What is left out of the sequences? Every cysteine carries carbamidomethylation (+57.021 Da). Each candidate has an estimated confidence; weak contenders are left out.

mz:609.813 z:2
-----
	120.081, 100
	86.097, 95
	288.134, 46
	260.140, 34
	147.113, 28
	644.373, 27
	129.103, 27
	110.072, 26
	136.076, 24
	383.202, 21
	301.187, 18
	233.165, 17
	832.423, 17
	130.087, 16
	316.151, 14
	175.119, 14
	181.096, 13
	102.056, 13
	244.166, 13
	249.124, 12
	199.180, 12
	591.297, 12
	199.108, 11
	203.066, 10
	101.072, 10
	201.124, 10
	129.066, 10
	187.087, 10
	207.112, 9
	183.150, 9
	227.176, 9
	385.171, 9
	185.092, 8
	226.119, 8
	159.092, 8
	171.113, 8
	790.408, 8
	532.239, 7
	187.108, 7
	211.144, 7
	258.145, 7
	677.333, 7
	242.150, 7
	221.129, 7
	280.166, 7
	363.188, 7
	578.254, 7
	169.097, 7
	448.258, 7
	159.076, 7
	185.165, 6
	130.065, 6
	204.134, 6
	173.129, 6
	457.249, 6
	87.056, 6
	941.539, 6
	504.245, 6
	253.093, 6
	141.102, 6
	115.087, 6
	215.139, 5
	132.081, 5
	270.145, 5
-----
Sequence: TWVPATDFPGK
How sure: very high, 99%
Formula: C58H83N13O16
Explained intensity: 38%
Protein: Reticulon-like protein (ret-1, Q23188)
Annotated peaks: 120.081 -> immonium F; 129.103 -> y1-H2O; 130.087 -> y1-NH3; 147.113 -> y1; 159.092 -> immonium W; 187.108 -> y2-NH3; 204.134 -> y2; 260.140 -> a2; 270.145 -> PAT internal; 288.134 -> b2; 301.187 -> y3; 385.171 -> PATD internal; 448.258 -> y4; 457.249 -> y9-H2O++; 532.239 -> PATDF internal; 832.423 -> y8

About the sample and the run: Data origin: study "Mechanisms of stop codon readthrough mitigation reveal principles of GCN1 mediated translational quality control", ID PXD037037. The study's record names Caenorhabditis elegans and Homo sapiens. Proteins were proteolysed with trypsin. The measurements used Q Exactive HF as the mass spectrometer and HCD for fragmentation.